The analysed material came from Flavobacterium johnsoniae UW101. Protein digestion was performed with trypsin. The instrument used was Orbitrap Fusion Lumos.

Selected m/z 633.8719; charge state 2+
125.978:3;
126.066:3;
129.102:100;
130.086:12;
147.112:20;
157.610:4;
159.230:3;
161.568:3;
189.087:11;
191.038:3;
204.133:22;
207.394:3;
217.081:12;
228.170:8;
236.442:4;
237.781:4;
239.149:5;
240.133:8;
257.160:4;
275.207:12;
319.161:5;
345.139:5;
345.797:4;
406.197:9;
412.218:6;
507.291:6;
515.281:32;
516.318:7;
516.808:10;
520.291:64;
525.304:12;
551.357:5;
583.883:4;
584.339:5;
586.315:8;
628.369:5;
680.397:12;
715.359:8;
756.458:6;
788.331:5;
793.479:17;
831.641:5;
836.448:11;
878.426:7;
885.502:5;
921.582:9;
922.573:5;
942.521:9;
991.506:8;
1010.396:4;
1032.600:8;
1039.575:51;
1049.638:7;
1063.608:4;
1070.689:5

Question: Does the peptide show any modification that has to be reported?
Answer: No, there is none to report.

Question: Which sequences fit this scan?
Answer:
1) VKPGEKIPVDGK, probability 99%

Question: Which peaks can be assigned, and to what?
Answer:
- y1-H2O, 129.10
- y10^2, 520.29
- y10, 1039.58
- y5, 515.28
- y2, 204.13
- y1, 147.11
- internal-PGEKI, 525.30
- y1-NH3, 130.09
- y9, 942.52
- b2, 228.17
- y7, 756.46
- internal-KPGE, 412.22
- y11^2, 584.34
- y3, 319.16
- y6, 628.37
- y8, 885.50
- b10, 1063.61
Apparently also in the isolation window: SEQKIEYLKK, 2+, precursor 633.36. Ions: b2 217.08, y2 275.21, b3 345.14, y4 551.36, b5 586.32, y5 680.40, b6 715.36, y6 793.48, b7 878.43, b8 991.51, y8 1049.64